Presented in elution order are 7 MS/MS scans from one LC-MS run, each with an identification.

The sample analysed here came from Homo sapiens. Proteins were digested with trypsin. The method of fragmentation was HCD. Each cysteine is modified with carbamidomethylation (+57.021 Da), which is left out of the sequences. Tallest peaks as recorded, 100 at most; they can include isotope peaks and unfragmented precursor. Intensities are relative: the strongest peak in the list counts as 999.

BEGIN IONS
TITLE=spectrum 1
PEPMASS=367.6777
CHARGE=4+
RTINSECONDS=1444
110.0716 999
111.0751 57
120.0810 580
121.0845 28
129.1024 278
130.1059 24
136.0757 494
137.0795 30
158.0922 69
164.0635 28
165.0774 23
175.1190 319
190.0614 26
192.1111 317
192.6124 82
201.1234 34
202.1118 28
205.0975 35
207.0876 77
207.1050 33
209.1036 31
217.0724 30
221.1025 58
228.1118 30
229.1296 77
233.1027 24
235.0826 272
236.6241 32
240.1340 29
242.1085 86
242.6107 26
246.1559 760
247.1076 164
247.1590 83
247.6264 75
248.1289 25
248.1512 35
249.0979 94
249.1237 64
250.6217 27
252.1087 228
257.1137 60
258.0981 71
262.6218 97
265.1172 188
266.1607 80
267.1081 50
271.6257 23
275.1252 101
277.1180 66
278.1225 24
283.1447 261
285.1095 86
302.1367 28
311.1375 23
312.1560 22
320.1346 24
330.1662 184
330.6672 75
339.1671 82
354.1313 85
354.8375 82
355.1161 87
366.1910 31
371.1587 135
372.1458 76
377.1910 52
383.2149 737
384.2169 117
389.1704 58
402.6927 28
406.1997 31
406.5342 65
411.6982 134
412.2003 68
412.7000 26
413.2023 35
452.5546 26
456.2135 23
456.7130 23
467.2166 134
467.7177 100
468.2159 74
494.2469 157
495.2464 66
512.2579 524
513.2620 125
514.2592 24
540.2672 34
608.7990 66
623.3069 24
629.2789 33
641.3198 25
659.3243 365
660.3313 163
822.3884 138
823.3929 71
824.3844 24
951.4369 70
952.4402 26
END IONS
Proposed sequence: NHHKEYFQ[Deamidated]HAR
Confidence: very strong, 99%
Modified residues: deamidation on Q8
Elemental formula: C65H90N22O18
Theoretical neutral mass: 1466.6803 Da
Share of listed intensity explained: 78%
Taxon: Homo sapiens
Interpreted peaks:
110.0716: immonium H
111.0751: immonium H iso1
120.0810: immonium F
121.0845: immonium F iso1
136.0757: immonium Y
137.0795: immonium Y iso1
158.0922: y1-NH3
175.1190: y1
192.1111: y3++
192.6124: y3++ iso1
209.1036: internal HA
229.1296: y2-NH3
235.0826: b2-NH3
246.1559: y2
247.1590: y2 iso1
249.1237: internal FQ[Deamidated]-CO
250.6217: b4-NH3++
252.1087: b2
266.1607: internal HK
267.1081: internal Q[Deamidated]H
275.1252: internal HH
277.1180: internal FQ[Deamidated]
278.1225: internal FQ[Deamidated] iso1
283.1447: internal YF-CO
311.1375: internal YF
330.1662: y5++
330.6672: y5++ iso1
339.1671: y10++++
371.1587: b3-H2O
372.1458: b3-NH3
383.2149: y3
384.2169: y3 iso1
389.1704: b3
406.1997: y9+++
411.6982: y6++
412.2003: y6++ iso1
412.7000: y6++ iso2
467.2166: y7-H2O++
467.7177: y7-H2O++ iso1
468.2159: y7-H2O++ iso2
494.2469: y4-H2O
495.2464: y4-H2O iso1
512.2579: y4
513.2620: y4 iso1
540.2672: y8++
608.7990: y9++
629.2789: b5-NH3
659.3243: y5
660.3313: y5 iso1
822.3884: y6
823.3929: y6 iso1
951.4369: y7
952.4402: y7 iso1

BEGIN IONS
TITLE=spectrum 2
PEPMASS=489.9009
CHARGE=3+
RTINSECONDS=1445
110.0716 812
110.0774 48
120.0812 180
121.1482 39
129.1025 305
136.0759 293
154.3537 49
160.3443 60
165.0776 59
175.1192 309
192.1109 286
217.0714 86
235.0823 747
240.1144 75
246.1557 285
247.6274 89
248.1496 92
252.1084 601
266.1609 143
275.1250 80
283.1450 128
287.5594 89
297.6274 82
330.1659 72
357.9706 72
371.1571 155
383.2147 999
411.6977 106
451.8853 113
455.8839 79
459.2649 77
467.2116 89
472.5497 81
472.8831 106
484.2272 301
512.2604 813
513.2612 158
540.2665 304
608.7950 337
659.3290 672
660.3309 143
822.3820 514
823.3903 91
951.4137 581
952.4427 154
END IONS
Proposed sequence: NHHKEYFQ[Deamidated]HAR
Confidence: very strong, 99%
Modified residues: deamidation on Q8
Elemental formula: C65H90N22O18
Theoretical neutral mass: 1466.6803 Da
Share of listed intensity explained: 79%
Taxon: Homo sapiens
Interpreted peaks:
110.0716: immonium H
120.0812: immonium F
136.0759: immonium Y
175.1192: y1
192.1109: y3++
235.0823: b2-NH3
246.1557: y2
252.1084: b2
266.1609: internal HK
275.1250: internal HH
330.1659: y5++
371.1571: b3-H2O
383.2147: y3
411.6977: y6++
451.8853: y10+++
467.2116: y7-H2O++
484.2272: parent-NH3+++
512.2604: y4
513.2612: y4 iso1
540.2665: y8++
608.7950: y9++
659.3290: y5
660.3309: y5 iso1
822.3820: y6
823.3903: y6 iso1

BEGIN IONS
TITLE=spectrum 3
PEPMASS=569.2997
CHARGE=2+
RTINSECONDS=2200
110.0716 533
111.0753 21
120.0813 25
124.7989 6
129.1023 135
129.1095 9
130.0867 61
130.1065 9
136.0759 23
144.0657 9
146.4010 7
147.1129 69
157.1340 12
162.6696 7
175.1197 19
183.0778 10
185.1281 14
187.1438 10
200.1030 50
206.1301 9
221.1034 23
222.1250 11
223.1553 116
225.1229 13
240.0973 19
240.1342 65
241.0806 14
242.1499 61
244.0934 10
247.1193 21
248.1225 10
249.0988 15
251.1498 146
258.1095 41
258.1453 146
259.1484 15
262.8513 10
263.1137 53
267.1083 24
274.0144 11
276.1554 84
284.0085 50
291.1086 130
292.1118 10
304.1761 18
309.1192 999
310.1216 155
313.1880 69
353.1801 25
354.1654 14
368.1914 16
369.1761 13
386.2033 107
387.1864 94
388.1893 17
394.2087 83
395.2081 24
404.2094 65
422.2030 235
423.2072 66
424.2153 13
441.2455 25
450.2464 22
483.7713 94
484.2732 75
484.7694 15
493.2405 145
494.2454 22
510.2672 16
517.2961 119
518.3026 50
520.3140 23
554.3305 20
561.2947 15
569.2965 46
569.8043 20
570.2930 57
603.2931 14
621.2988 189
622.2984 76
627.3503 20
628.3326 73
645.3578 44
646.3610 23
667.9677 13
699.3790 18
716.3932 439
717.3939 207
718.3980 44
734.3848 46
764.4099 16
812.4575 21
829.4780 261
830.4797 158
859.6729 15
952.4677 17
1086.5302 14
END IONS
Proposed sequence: [Acetyl]-EHLAQLQEK
Confidence: very strong, 99%
Modified residues: acetylation on the N-terminus
Elemental formula: C49H80N14O17
Theoretical neutral mass: 1136.5826 Da
Share of listed intensity explained: 88%
Taxon: Homo sapiens
Interpreted peaks:
110.0716: immonium H
111.0753: immonium H iso1
129.1023: y1-H2O
130.0867: y1-NH3
130.1065: y1-H2O iso1
144.0657: a1
147.1129: y1
157.1340: internal LA-CO
185.1281: internal LA
200.1030: internal AQ
223.1553: internal HL-CO
240.0973: internal QE-H2O
242.1499: internal QL
251.1498: internal HL
258.1095: internal QE
258.1453: y2-H2O
259.1484: y2-H2O iso1
276.1554: y2
291.1086: b2-H2O
292.1118: b2-H2O iso1
309.1192: b2
310.1216: b2 iso1
313.1880: internal LAQ
386.2033: y3-H2O
387.1864: y3-NH3
388.1893: y3-NH3 iso1
394.2087: a3
395.2081: a3 iso1
404.2094: y3
422.2030: b3
423.2072: b3 iso1
441.2455: internal AQLQ
450.2464: internal HLAQ
483.7713: y8++
484.2732: y8++ iso1
493.2405: b4
494.2454: b4 iso1
517.2961: y4
518.3026: y4 iso1
569.2965: parent++
603.2931: b5-H2O
621.2988: b5
622.2984: b5 iso1
627.3503: y5-H2O
628.3326: y5-NH3
645.3578: y5
646.3610: y5 iso1
716.3932: y6
717.3939: y6 iso1
718.3980: y6 iso2
734.3848: b6
812.4575: y7-NH3
829.4780: y7
830.4797: y7 iso1

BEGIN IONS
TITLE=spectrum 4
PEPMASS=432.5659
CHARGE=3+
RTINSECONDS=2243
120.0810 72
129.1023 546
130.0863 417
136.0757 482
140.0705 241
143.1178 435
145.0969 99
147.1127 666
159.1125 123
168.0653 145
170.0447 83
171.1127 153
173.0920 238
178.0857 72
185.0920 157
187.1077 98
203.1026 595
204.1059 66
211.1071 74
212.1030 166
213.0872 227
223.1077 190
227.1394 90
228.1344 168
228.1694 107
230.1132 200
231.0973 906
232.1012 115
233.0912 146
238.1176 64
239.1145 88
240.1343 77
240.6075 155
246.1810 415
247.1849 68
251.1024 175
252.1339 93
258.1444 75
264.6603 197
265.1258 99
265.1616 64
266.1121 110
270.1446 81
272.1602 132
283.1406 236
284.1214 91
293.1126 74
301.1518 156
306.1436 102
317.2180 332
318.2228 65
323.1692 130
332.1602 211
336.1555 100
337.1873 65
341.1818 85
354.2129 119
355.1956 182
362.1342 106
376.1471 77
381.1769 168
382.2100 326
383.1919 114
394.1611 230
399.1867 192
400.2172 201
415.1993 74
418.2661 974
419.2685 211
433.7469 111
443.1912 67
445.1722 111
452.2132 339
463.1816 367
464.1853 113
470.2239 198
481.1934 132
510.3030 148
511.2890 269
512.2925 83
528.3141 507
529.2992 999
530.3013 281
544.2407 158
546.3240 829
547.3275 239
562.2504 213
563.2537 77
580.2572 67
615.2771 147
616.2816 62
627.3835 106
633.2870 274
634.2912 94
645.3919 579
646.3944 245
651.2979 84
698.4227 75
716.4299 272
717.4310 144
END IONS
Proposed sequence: TEYSVAVQTAVK
Confidence: very strong, 99%
Modified residues: none
Elemental formula: C57H94N14O20
Theoretical neutral mass: 1294.6769 Da
Share of listed intensity explained: 74%
Taxon: Homo sapiens
Interpreted peaks:
129.1023: y1-H2O
130.0863: y1-NH3
136.0757: immonium Y
143.1178: internal VA-CO
145.0969: internal TA-CO
147.1127: y1
159.1125: y3++
171.1127: internal VA
173.0920: internal TA
187.1077: internal SV
203.1026: a2
204.1059: a2 iso1
212.1030: internal QT-H2O
213.0872: b2-H2O
223.1077: internal YS-CO
228.1344: internal VQ
228.1694: y2-H2O
230.1132: internal QT
231.0973: b2
232.1012: b2 iso1
233.0912: internal YS-H2O
240.1343: internal SVA-H2O
246.1810: y2
247.1849: y2 iso1
251.1024: internal YS
258.1444: internal SVA
264.6603: y5-H2O++
265.1616: y5-H2O++ iso1
272.1602: internal TAV
283.1406: internal QTA-H2O
293.1126: internal EY
301.1518: internal QTA
317.2180: y3
318.2228: y3 iso1
376.1471: b3-H2O
394.1611: b3
400.2172: internal AVQT
418.2661: y4
419.2685: y4 iso1
463.1816: b4-H2O
464.1853: b4-H2O iso1
481.1934: b4
528.3141: y5-H2O
529.2992: y5-NH3
530.3013: y5-NH3 iso1
546.3240: y5
547.3275: y5 iso1
562.2504: b5-H2O
563.2537: b5-H2O iso1
580.2572: b5
627.3835: y6-H2O
633.2870: b6-H2O
634.2912: b6-H2O iso1
645.3919: y6
646.3944: y6 iso1
651.2979: b6
698.4227: y7-H2O
716.4299: y7
717.4310: y7 iso1

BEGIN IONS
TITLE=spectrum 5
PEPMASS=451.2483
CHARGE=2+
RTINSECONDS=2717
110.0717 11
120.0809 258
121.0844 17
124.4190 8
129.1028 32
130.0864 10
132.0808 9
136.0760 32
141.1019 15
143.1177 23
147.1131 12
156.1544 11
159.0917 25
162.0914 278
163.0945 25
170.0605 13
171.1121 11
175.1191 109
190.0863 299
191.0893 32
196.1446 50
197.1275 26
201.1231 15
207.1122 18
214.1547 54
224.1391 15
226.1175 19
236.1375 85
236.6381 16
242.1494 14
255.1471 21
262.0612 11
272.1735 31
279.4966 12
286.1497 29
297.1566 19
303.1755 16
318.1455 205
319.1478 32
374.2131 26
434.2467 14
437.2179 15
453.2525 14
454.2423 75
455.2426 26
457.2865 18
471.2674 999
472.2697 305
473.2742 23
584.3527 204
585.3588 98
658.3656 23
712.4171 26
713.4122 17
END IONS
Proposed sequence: [Acetyl]-FQIPAQR
Confidence: very strong, 99%
Modified residues: acetylation on the N-terminus
Elemental formula: C41H64N12O11
Theoretical neutral mass: 900.4818 Da
Share of listed intensity explained: 86%
Taxon: Homo sapiens
Interpreted peaks:
120.0809: immonium F
121.0844: immonium F iso1
162.0914: a1
163.0945: a1 iso1
175.1191: y1
190.0863: b1
191.0893: b1 iso1
214.1547: internal QI-CO
236.1375: y4++
236.6381: y4++ iso1
242.1494: internal QI
286.1497: y2-NH3
297.1566: internal PAQ
303.1755: y2
318.1455: b2
319.1478: b2 iso1
374.2131: y3
454.2423: y4-NH3
455.2426: y4-NH3 iso1
471.2674: y4
472.2697: y4 iso1
473.2742: y4 iso2
584.3527: y5
585.3588: y5 iso1
712.4171: y6

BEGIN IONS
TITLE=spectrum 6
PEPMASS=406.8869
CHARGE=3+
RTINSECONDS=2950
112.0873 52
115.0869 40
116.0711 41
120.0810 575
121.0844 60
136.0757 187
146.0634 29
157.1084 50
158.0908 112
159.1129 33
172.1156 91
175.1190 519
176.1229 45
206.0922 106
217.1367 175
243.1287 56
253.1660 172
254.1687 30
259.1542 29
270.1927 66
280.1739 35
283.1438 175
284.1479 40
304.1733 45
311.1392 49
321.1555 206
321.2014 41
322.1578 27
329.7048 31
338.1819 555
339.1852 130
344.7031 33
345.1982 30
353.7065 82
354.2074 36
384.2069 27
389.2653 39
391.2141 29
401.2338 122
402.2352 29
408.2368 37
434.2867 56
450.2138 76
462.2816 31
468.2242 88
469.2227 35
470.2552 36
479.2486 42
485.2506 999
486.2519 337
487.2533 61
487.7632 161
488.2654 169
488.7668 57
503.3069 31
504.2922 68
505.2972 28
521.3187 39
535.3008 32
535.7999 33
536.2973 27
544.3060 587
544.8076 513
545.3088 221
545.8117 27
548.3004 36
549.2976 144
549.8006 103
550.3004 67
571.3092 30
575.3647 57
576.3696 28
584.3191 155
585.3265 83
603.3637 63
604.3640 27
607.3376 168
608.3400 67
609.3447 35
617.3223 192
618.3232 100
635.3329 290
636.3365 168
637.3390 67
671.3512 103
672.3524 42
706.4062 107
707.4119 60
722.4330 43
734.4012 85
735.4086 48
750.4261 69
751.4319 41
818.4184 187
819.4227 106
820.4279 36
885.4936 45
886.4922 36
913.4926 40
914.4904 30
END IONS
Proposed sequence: MLRFSVFYR
Confidence: very strong, 99%
Modified residues: none
Elemental formula: C58H87N15O12S
Theoretical neutral mass: 1217.6379 Da
Share of listed intensity explained: 81%
Taxon: Homo sapiens
Interpreted peaks:
112.0873: immonium R-NH3
120.0810: immonium F
121.0844: immonium F iso1
136.0757: immonium Y
157.1084: y1-H2O
158.0908: y1-NH3
175.1190: y1
176.1229: y1 iso1
217.1367: a2
243.1287: y3++
270.1927: internal LR
283.1438: internal FY-CO
284.1479: internal FY-CO iso1
311.1392: internal FY
321.1555: y2-NH3
322.1578: y2-NH3 iso1
338.1819: y2
339.1852: y2 iso1
384.2069: b3-NH3
401.2338: b3
402.2352: b3 iso1
468.2242: y3-NH3
479.2486: y7-NH3++
485.2506: y3
486.2519: y3 iso1
487.2533: y3 iso2
487.7632: y7++
488.2654: y7++ iso1
488.7668: y7++ iso2
504.2922: internal LRFS
505.2972: internal LRFS iso1
535.3008: y8-H2O++
535.7999: y8-H2O++ iso1
536.2973: y8-H2O++ iso2
544.3060: y8++
544.8076: y8++ iso1
545.3088: y8++ iso2
545.8117: y8++ iso3
548.3004: b4
584.3191: y4
585.3265: y4 iso1
607.3376: a5
608.3400: a5 iso1
609.3447: a5 iso2
617.3223: b5-H2O
618.3232: b5-H2O iso1
635.3329: b5
636.3365: b5 iso1
637.3390: b5 iso2
671.3512: y5
672.3524: y5 iso1
706.4062: a6
707.4119: a6 iso1
734.4012: b6
735.4086: b6 iso1
818.4184: y6
819.4227: y6 iso1
820.4279: y6 iso2

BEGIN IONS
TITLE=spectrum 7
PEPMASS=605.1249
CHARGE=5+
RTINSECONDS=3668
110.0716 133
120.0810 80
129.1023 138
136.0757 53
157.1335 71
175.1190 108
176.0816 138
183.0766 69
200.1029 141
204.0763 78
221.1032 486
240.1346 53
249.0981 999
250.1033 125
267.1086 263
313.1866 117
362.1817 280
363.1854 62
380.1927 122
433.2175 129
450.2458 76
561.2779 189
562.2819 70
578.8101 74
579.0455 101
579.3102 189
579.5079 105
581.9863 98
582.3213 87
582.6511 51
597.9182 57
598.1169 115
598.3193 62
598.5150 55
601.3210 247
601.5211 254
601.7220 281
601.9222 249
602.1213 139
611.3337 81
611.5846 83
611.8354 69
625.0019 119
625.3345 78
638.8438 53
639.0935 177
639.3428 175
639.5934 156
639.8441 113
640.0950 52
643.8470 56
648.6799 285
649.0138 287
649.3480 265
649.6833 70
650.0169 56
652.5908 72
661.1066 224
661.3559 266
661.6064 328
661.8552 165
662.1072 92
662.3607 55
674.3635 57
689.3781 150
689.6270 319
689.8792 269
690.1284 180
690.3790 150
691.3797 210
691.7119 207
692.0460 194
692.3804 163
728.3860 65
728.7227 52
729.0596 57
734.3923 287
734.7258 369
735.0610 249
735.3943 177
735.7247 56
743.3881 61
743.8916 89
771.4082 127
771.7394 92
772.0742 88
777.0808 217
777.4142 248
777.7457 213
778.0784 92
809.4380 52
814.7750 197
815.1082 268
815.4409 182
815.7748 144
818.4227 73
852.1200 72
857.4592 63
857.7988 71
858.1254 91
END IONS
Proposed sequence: EHLAQLQEKAEQIAGRMLRFSVFYR as its M+1 isotope
Confidence: strong, 90%
Modified residues: none
Elemental formula: C135H214N40O37S
Theoretical neutral mass: 3019.5814 Da
Share of listed intensity explained: 62%
Taxon: Homo sapiens
Interpreted peaks:
110.0716: immonium H
120.0810: immonium F
136.0757: immonium Y
175.1190: y1
200.1029: internal AQ
249.0981: b2-H2O
250.1033: b2-H2O iso1
267.1086: b2
313.1866: internal LAQ
362.1817: b3-H2O
363.1854: b3-H2O iso1
380.1927: b3
433.2175: b4-H2O
450.2458: internal HLAQ
561.2779: b5-H2O
562.2819: b5-H2O iso1
581.9863: y14+++
582.3213: y14+++ iso1
582.6511: y14+++ iso2
601.3210: parent-H2O^5
601.5211: parent-NH3^5
601.7220: parent-NH3^5 iso1
601.9222: parent-NH3^5 iso2
602.1213: parent-NH3^5 iso3
625.0019: y15+++
625.3345: y15+++ iso1
648.6799: y16+++
649.0138: y16+++ iso1
649.3480: y16+++ iso2
649.6833: y16+++ iso3
674.3635: b6-H2O
691.3797: y17+++
691.7119: y17+++ iso1
692.0460: y17+++ iso2
692.3804: y17+++ iso3
734.3923: y18+++
734.7258: y18+++ iso1
735.0610: y18+++ iso2
735.3943: y18+++ iso3
743.3881: y12-NH3++
743.8916: y12-NH3++ iso1
777.0808: y19+++
777.4142: y19+++ iso1
777.7457: y19+++ iso2
778.0784: y19+++ iso3
814.7750: y20+++
815.1082: y20+++ iso1
815.4409: y20+++ iso2
815.7748: y20+++ iso3
818.4227: y6
857.4592: y21+++
857.7988: y21+++ iso1
858.1254: y21+++ iso2